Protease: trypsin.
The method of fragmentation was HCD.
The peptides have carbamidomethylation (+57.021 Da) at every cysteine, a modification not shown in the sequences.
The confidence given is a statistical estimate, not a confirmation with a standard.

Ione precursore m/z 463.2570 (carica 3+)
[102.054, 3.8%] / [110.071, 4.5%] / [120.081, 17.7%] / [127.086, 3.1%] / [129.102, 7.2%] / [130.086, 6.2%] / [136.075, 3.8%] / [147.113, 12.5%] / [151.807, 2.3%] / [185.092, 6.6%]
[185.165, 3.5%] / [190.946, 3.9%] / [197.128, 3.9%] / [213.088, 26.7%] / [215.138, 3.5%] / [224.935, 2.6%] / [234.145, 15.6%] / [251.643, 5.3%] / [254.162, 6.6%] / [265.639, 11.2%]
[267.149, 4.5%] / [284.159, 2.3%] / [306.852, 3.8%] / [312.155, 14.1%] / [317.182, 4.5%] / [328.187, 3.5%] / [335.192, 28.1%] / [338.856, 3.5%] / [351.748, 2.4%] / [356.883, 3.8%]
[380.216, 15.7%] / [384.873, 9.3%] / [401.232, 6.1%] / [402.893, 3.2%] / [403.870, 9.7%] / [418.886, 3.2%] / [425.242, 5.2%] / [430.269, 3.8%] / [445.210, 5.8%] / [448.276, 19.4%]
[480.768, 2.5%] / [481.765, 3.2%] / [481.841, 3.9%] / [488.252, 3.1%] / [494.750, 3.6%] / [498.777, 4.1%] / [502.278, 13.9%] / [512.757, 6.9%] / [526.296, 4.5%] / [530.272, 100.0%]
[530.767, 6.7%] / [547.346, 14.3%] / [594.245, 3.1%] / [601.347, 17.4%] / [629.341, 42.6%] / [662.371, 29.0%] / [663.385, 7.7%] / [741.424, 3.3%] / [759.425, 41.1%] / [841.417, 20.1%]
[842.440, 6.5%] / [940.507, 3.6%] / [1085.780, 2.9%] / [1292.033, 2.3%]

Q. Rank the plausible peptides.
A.
* PRFEVPDVLTSK (99%)

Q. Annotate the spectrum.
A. {"102.05": "Imm-E", "120.08": "Imm-F", "129.10": "y1-H2O", "130.09": "y1-NH3", "147.11": "y1", "185.09": "int(PD-CO)", "197.13": "int(VP)", "213.09": "int(PD)", "215.14": "int(LT)", "234.15": "y2", "254.16": "b2", "265.64": "b4^2", "312.16": "int(VPD)", "317.18": "y3-H2O", "328.19": "int(DVL)", "335.19": "y3", "380.22": "y7^2", "401.23": "b3", "425.24": "int(PDVL)", "430.27": "y4-H2O", "448.28": "y4", "502.28": "a4", "530.27": "b4", "547.35": "y5", "601.35": "a5", "629.34": "b5", "662.37": "y6", "759.43": "y7", "841.42": "b7"}

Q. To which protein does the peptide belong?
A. Neutral alpha-glucosidase C (GANC, Q8TET4), residues 94 to 105.

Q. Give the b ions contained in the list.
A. b2, b3, b4, b5 and b7.

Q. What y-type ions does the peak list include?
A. y1, y2, y3, y4, y5, y6 and y7.